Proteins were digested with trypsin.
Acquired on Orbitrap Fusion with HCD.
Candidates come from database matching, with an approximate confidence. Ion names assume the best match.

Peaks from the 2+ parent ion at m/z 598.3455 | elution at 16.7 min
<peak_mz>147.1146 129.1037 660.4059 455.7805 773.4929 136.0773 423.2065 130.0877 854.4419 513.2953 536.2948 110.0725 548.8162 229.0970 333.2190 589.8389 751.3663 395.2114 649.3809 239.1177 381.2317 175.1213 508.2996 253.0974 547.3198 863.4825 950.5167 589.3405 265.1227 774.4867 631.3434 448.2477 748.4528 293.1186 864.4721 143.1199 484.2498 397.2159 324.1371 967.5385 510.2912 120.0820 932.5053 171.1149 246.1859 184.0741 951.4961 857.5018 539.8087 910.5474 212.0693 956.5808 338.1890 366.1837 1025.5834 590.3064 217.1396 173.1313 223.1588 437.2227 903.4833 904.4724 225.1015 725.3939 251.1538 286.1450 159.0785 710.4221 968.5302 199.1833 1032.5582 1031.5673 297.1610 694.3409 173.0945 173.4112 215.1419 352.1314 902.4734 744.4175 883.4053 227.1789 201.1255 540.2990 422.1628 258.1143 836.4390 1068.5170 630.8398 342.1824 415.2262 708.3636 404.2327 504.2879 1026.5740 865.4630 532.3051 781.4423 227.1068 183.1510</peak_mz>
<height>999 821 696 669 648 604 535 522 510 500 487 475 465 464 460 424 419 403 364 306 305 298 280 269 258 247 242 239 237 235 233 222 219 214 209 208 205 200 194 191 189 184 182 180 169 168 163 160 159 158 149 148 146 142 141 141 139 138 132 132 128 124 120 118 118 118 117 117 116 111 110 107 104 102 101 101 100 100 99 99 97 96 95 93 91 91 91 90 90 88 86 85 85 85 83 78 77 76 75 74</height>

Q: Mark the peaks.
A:
147.1146,y1 +K
246.1859,y2 +V
333.2190,y3 +S
448.2477,y4 +D
547.3198,y5 +V
660.4059,y6 +L
773.4929,y7 +I
910.5474,y8 +H
455.7805,y8^2+
1025.5834,y9 +D
513.2953,y9^2+
548.8162,y10^2+ +A
171.1149,b2 +VA
286.1450,b3 +D
423.2065,b4 +H
536.2948,b5 +I
649.3809,b6 +L
748.4528,b7 +V
863.4825,b8 +D
950.5167,b9 +S
129.1037,y1-18
130.0877,y1-17
504.2879,y9-18^2+
539.8087,y10-18^2+
540.2990,y10-17^2+
932.5053,b9-18
1031.5673,b10-18
143.1199,a2
395.2114,a4
508.2996,a5
589.3405,parent-18^2+
589.8389,parent-17^2+
324.1371,internal ADH
366.1837,internal DHI
415.2262,internal LVDS
437.2227,internal ADHI
110.0725,immonium H

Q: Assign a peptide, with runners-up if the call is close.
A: VADHILVDSVK
Conf.: almost certain

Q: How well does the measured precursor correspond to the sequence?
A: Theoretical m/z = 598.3377, thus error = +13.0 ppm.

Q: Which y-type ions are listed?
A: y1, y2, y3, y4, y5, y6, y7, y8, y9 and y10.

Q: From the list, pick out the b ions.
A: b2, b3, b4, b5, b6, b7, b8 and b9.

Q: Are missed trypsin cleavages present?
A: Missed sites: 0.